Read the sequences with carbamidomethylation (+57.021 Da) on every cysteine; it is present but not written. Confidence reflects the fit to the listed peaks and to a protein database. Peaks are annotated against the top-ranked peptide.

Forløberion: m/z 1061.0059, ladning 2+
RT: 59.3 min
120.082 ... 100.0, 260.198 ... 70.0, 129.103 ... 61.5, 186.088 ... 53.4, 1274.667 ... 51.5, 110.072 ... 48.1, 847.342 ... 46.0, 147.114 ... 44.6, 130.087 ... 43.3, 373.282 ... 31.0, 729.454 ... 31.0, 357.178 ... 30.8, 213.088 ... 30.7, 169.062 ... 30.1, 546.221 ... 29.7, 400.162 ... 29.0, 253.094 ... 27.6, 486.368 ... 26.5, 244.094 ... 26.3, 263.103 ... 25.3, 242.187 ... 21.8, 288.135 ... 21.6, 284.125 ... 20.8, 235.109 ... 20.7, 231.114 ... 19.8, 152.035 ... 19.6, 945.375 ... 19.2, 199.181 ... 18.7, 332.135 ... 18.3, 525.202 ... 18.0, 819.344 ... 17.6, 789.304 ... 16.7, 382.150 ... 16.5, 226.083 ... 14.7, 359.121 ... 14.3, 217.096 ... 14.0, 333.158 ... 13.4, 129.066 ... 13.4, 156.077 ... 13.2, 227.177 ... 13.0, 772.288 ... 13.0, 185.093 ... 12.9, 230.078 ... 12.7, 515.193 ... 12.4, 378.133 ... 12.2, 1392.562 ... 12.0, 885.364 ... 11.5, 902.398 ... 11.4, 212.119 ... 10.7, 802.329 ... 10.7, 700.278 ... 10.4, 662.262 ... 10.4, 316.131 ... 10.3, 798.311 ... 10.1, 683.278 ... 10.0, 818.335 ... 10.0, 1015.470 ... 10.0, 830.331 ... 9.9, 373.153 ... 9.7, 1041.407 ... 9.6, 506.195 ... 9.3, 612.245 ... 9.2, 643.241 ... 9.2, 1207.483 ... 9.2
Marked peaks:
147.114: y1
260.198: y2
373.282: y3
486.368: y4
729.454: y6
1274.667: y11
186.088: b2
333.158: b3
847.342: b7
1392.562: b12
129.103: y1-H2O
130.087: y1-NH3
242.187: y2-H2O
169.062: b2-NH3
316.131: b3-NH3
1041.407: b9-H2O
819.344: a7
185.093: int. PD-CO
199.181: int. LI-CO
213.088: int. PD
226.083: int. NE-H2O
227.177: int. LI
230.078: int. DN
235.109: int. FN[+0.9840]-CO
244.094: int. NE
253.094: int. DH
263.103: int. FN[+0.9840]
284.125: int. PDA
357.178: int. NEL
359.121: int. DNE
378.133: int. N[+0.9840]FD
400.162: int. FDH
515.193: int. N[+0.9840]FDH
525.202: int. FN[+0.9840]FD
546.221: int. PDAFD
110.072: imm(H)
120.082: imm(F)
Sequence: GQFN[+0.9840]FDHPDAFDNELILK
Probability correct: 90%
Calculated mass: 2119.9851 Da | Mass error: +5.7 ppm | Intensity explained: 76% | Cleavages seen: 8 of 17 | Protein match: Uridine-cytidine kinase 2 (UCK2, Q9BZX2) | Location: 79-96 | Protein's organism: Homo sapiens | Observed mass: 2119.997 Da

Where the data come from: This sample is of Homo sapiens origin. The sample was digested using trypsin. The method of fragmentation was HCD.